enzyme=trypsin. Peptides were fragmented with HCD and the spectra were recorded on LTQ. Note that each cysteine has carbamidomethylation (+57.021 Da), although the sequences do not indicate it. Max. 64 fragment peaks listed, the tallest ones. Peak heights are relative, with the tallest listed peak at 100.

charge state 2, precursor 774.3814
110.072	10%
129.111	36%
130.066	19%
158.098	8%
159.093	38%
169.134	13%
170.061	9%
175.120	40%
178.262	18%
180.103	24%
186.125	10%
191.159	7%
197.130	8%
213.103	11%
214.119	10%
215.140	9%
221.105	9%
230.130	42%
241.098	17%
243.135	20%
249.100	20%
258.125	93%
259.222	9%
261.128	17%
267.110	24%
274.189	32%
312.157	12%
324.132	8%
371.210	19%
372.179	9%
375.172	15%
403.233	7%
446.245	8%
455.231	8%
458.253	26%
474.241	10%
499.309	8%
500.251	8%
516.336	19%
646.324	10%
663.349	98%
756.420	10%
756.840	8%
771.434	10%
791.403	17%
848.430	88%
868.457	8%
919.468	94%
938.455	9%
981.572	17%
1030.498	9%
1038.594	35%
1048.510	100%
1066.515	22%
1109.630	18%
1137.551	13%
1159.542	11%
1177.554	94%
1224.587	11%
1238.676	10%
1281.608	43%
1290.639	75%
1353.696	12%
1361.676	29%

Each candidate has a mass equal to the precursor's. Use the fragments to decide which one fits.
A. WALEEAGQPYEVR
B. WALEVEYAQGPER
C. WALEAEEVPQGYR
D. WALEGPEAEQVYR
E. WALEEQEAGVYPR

Answer: A
Matched ions (b and y): 14 for A, 8 for B, 9 for C, 8 for D and 10 for E.

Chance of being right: 99%
Marked peaks: 175.120 [y(1)], 274.189 [y(2)], 403.233 [y(3)], 663.349 [y(5)], 791.403 [y(6)], 848.430 [y(7)], 919.468 [y(8)], 1048.510 [y(9)], 1177.554 [y(10)], 1290.639 [y(11)], 1361.676 [y(12)], 258.125 [b(2)], 371.210 [b(3)], 500.251 [b(4)], 646.324 [y(5)-NH3], 1030.498 [y(9)-H2O], 1159.542 [y(10)-H2O], 230.130 [a(2)], 215.140 [internal LE-CO], 243.135 [internal LE], 372.179 [internal LEE], 159.093 [immonium W]